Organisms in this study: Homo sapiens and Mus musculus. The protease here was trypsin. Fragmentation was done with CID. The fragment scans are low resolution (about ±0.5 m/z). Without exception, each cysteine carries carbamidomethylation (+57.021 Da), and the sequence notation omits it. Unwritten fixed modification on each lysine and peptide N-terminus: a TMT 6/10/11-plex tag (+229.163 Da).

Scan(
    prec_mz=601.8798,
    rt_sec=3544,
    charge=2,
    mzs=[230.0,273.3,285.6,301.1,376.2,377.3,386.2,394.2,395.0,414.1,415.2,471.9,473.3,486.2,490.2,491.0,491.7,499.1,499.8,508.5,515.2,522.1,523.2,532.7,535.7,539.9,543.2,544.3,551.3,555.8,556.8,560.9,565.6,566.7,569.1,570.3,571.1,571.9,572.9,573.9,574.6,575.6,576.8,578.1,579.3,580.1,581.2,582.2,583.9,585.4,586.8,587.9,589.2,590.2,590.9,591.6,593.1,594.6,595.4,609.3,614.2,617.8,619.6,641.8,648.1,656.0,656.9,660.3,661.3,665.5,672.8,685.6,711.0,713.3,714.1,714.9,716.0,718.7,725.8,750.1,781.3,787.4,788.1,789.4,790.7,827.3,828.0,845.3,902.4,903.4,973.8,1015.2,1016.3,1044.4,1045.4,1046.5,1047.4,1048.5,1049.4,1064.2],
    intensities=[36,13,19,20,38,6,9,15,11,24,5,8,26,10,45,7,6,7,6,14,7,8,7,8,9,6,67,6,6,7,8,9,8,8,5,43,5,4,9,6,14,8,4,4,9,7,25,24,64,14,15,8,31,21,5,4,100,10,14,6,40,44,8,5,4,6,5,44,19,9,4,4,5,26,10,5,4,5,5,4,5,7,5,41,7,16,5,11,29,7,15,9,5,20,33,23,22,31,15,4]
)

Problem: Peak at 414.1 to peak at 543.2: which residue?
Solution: With a residue mass of 129.0, glutamate (E) matches the gap of 129.1.

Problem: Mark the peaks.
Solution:
- y(1) +K, 376.2
- y(2) +N, 490.2
- y(3) +V, 589.2
- y(4) +A, 660.3
- y(5) +E, 789.4
- y(6) +L, 902.4
- b(1) +A, 301.1
- b(2) +L, 414.1
- b(3) +E, 543.2
- b(4) +A, 614.2
- b(5) +V, 713.3
- b(6) +N, 827.3
- a(3), 515.2
- a(2) or y(5)-18(2+), 386.2
- prec-18(2+), 593.1
- y(1) M+1, 377.3
- b(2) M+1, 415.2
- b(3) M+1, 544.3
- y(4) M+1, 661.3
- y(6) M+1, 903.4

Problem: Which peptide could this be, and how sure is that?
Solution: ALEAVNK
Est. probability: 0.98

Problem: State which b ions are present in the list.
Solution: b1, b2, b3, b4, b5 and b6.